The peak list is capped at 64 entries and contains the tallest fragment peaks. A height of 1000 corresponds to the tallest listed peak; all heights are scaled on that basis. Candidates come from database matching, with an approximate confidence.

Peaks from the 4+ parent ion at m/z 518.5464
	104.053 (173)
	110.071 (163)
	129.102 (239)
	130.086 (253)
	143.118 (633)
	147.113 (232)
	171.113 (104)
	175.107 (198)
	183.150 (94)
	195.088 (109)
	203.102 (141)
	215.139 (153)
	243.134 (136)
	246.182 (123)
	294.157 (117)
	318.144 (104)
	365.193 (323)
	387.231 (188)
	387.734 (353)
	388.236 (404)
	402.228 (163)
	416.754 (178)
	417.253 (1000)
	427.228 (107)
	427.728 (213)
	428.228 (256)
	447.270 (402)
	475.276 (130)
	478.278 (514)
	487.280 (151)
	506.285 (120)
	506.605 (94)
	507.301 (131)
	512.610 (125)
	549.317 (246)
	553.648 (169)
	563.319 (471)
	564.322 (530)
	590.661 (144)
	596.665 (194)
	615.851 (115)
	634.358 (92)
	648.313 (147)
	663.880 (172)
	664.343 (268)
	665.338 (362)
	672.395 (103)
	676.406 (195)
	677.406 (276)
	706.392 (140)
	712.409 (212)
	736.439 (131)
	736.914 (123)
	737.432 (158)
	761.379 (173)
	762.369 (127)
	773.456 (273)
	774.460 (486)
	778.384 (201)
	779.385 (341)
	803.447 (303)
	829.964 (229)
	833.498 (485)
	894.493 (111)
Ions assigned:
506.285	y4
706.392	y6
803.447	y7
402.228	y7(2+)
615.851	y11(2+)
672.395	y12(2+)
736.914	y13(2+)
829.964	y15(2+)
553.648	y15(3+)
894.493	y16(2+)
596.665	y16(3+)
634.358	y17(3+)
171.113	b2
663.880	y12-NH3(2+)
143.118	a2
104.053	immonium M
Interpretation: GIIESVELKGNKPSIIMSR, probability 99%
Elemental formula: C90H159N25O28S | Precursor mass error: +2.8 ppm | Share of listed intensity explained: 20% | Bond coverage: 9 of 18 | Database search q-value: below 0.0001 | From protein: Transcription termination/antitermination protein NusA (nusA, F0RCH8) | Protein positions: 184-202 | Protein's organism: Cellulophaga lytica | Order not fixed by the main ion series: G1-I2, S5-V6, K9-K12, S14-I15, I16-R19
Further peaks fit a co-eluting peptide: HGVAIADNPLGPYVK/3 at m/z 517.62, with y1 147.113, b2 195.088, y2 246.182, b3 294.157, b4 365.193, b5 478.278, b6 549.317, y5 563.319, b7 664.343, y6 676.406, y7 773.456, b8 778.384

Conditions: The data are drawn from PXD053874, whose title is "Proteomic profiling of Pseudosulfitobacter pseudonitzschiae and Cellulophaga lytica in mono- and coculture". The study covers Cellulophaga lytica and Pseudosulfitobacter pseudonitzschiae. Sample details: material: cells from agar colonies; medium: RMAR agar (1.2% agar). The digest was prepared with trypsin. Fragmentation by HCD; spectra measured on Orbitrap Exploris 480.